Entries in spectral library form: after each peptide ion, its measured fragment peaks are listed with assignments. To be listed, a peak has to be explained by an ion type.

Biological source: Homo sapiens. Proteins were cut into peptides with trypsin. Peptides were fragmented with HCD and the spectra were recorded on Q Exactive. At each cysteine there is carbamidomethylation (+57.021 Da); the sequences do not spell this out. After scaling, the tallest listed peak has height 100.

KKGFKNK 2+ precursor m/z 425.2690
84.081; 100 imm(K-NH3)
101.108; 10 a1
129.102; 74 y1-H2O
130.087; 6 y1-NH3
147.113; 11 y1
240.171; 3 b2-NH3
243.144; 2 y2-H2O
257.198; 5 b2
261.156; 9 y2
333.192; 2 KGF internal
389.253; 2 y3
447.236; 2 GFKN internal
461.288; 5 b4
536.321; 1 y4
589.384; 3 b5
593.341; 26 y5
685.411; 2 b6-H2O
686.400; 2 b6-NH3
703.428; 6 b6
721.436; 29 y6
Confidence: 0.99

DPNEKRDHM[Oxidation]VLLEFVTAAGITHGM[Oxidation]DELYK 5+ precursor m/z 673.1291
292.165; 4 y2-H2O
301.151; 5 TAAG internal
310.176; 14 y2
423.261; 4 y3
552.303; 9 y4
570.250; 3 b9++
944.446; 10 y8-CH4SO
1008.448; 7 y8
1045.498; 7 y9-CH4SO
1109.493; 11 y9
1215.604; 9 y11-CH4SO
1222.569; 7 y10
1238.556; 7 b10
1279.597; 49 y11
1286.636; 13 y12-CH4SO
1323.646; 6 a11
1351.640; 3 b11
1357.673; 10 y13-CH4SO
1421.671; 43 y13
1458.720; 18 y14-CH4SO
1464.724; 23 b12
1504.715; 4 y14-H2O
1522.720; 78 y14
1529.770; 12 b13-CH4SO
1575.749; 5 b13-H2O
1593.768; 100 b13
1676.828; 11 b14-CH4SO
1712.845; 9 a14
1722.821; 5 b14-H2O
1740.837; 77 b14
1811.900; 4 a15
1839.906; 18 b15
1922.933; 7 b16-H2O
3229.589; 5 y28-NH3
Confidence: 0.95

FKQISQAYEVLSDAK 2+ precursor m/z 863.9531
120.081; 17 imm(F)
129.102; 100 y1-H2O
130.086; 6 y1-NH3
136.075; 8 imm(Y)
147.113; 18 y1
200.139; 5 y2-H2O
214.154; 5 QI-CO internal
216.097; 5 SQ internal
218.150; 21 y2
242.150; 6 QI internal
276.170; 48 b2
404.228; 48 b3
420.207; 20 y4
517.311; 15 b4
533.293; 19 y5
632.356; 20 y6
761.400; 7 y7
790.413; 15 y14++
803.433; 5 b7
924.463; 19 y8
966.514; 6 b8
977.480; 13 y9-H2O
995.509; 27 y9
1106.526; 6 y10-NH3
1123.558; 14 y10
1210.590; 70 y11
1323.683; 40 y12
1433.731; 6 y13-H2O
1434.703; 11 y13-NH3
1451.728; 29 y13
Confidence: 0.99

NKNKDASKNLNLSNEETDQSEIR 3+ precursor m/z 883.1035
200.139; 27 NL-CO internal
225.135; 8 b2-H2O
226.118; 29 b2-NH3
228.134; 30 NL internal
243.145; 24 b2
288.202; 25 y2
340.160; 8 b3-NH3
342.177; 12 NLN internal
357.188; 16 b3
417.247; 8 y3
504.277; 12 y4
632.335; 42 y5
747.363; 25 y6
877.100; 30 precursor-H2O+++
886.470; 10 b8
977.455; 68 y8
1088.497; 13 y9-H2O
1106.495; 38 y9
1113.604; 21 b10
1210.619; 14 b11-NH3
1220.541; 56 y10
1227.646; 26 b11
1289.551; 9 y11-H2O
1307.571; 100 y11
1312.734; 13 a12
1323.703; 15 b12-NH3
1340.727; 36 b12
1410.736; 8 b13-NH3
1420.657; 26 y12
1427.756; 19 b13
1534.702; 27 y13
1541.814; 10 b14
1653.817; 10 b15-NH3
1670.843; 20 b15
1799.880; 12 b16
1889.920; 9 y16
2047.981; 13 y18
2163.017; 18 y19
2291.121; 23 y20
2360.083; 8 b21
2388.140; 19 y21-NH3
2405.160; 50 y21
Confidence: 0.99